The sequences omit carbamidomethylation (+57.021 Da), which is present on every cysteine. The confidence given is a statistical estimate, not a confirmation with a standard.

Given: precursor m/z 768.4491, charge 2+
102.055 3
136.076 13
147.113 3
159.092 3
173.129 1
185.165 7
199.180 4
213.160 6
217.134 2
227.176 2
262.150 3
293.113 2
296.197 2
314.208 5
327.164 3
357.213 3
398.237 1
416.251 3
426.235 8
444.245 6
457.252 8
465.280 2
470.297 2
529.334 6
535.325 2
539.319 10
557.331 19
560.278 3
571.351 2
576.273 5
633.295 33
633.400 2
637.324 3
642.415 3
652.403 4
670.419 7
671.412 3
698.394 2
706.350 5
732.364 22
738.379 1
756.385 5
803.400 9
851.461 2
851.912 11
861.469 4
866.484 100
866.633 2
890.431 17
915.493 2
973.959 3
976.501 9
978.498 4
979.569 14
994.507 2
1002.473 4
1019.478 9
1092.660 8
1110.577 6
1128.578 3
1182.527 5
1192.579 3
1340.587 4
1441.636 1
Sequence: SGVSLLIPAGAIPQGR
ID confidence: 90%
Runners-up: none close
Calculated mass: 1534.8831 Da
Precursor mass error: +0.3 ppm
Matched intensity: 47%
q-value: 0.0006
Protein match: Netrin receptor UNC5C (Unc5c, Q761X5)
Residues: 548-563
Precursor neutral mass: 1534.884 Da
Cleavage: one end was not made by the enzyme
Order not fixed by the main ion series: S1-L5, P8-A9, G10-I12, P13-R16
Fragment ions:
457.25  y4
698.39  y7
866.48  y9
979.57  y10
1092.66  y11
444.25  b5
557.33  b6
670.42  b7
426.24  b5-H2O
539.32  b6-H2O
652.40  b7-H2O
416.25  a5
529.33  a6
642.42  a7
199.18  int LL-CO
227.18  int LL
296.20  int SLL-H2O
314.21  int SLL
357.21  int GVSL

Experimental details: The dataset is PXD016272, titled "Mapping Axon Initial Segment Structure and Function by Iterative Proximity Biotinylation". Organism(s): Rattus norvegicus. Sample details: strain: Sprague-Dawley; material: primary hippocampal neurons; extract: streptavidin pull-down of biotinylated proteins. The digestion used trypsin. Precursor fragmentation: HCD.